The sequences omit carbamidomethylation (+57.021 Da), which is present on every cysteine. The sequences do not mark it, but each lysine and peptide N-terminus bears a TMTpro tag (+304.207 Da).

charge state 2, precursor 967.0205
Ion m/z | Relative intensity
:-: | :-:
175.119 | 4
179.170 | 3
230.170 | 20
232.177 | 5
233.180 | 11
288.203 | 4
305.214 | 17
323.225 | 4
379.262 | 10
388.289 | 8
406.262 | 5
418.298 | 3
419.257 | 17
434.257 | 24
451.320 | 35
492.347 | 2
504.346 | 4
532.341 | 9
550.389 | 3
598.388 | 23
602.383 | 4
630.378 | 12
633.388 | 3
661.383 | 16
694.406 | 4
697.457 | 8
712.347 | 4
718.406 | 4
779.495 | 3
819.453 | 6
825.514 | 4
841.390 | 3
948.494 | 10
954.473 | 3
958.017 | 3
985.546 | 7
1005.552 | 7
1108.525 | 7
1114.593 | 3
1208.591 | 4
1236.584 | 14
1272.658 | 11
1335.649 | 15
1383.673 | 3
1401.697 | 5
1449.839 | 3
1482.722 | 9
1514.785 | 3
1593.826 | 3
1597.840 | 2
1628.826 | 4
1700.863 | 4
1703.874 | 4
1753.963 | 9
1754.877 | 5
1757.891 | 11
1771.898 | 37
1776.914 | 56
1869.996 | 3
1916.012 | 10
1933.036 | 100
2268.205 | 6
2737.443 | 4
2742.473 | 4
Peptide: NLEGTECQVFK
Assignment confidence: 0.99
Formula: C72[13C]14H139N17[15N]4O26S
Theoretical neutral mass: 1932.0272 Da
Error: -0.4 ppm
From protein: Protein flightless-1 homolog (FLII, A0A9F2KWC3)
Location: 790-800
Taxon: Python bivittatus
Neutral mass: 1932.026 Da
Stretches of unproven order: none
What each peak is:
- 305.21: tag ion
- 419.26: b1
- 451.32: y1
- 504.35: a2
- 532.34: b2
- 598.39: y2
- 633.39: a3
- 661.38: b3
- 697.46: y3
- 718.41: b4
- 819.45: b5
- 825.51: y4
- 948.49: b6
- 958.02: parent-H2O 2+
- 985.55: y5
- 1108.53: b7
- 1114.59: y6
- 1208.59: a8
- 1236.58: b8
- 1272.66: y8
- 1335.65: b9
- 1401.70: y9
- 1482.72: b10
- 1514.79: y10
- 1933.04: parent

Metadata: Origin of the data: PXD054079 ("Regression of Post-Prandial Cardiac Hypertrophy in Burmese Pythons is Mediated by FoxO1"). Species of origin: Python bivittatus. Sample conditions: material: heart ventricle tissue; mixed: pooled feeding timepoints (TMT multiplex). Enzyme used for proteolysis: trypsin. Instrument for these spectra: Q Exactive HF-X. These are deconvoluted peaks, so an ion of higher charge, the precursor included, can appear at its 1+ m/z.